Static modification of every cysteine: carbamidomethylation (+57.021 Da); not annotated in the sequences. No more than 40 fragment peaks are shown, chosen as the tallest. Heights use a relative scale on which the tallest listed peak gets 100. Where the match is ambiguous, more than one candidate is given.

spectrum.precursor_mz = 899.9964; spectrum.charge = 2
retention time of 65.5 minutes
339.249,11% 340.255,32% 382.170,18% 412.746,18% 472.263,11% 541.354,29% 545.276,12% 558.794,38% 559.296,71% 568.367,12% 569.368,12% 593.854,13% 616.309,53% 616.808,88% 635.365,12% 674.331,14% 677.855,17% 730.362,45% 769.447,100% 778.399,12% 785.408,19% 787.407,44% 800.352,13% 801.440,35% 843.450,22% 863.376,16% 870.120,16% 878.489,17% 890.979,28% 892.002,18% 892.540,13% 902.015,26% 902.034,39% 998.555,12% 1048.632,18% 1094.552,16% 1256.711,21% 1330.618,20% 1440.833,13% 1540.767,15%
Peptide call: LLILDDSVEMEIRPR
Certainty: leaning
Also possible: -
Measured neutral mass: 1797.978 Da
Peak annotations: 541.354: y4+, 801.440: y6+, 558.794: y9++, 616.309: y10++, 730.362: y12++, 843.450: y14++, 340.255: b3+, 568.367: b5+, 998.555: b9+, 778.399: y13-NH3++, 890.979: precursor-H2O++

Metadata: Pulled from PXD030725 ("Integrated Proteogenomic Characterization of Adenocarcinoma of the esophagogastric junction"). The analysed material came from Homo sapiens. Conditions of this sample: material: esophagogastric junction tissue. Proteolysis was carried out with trypsin. Spectrometer: autoflex.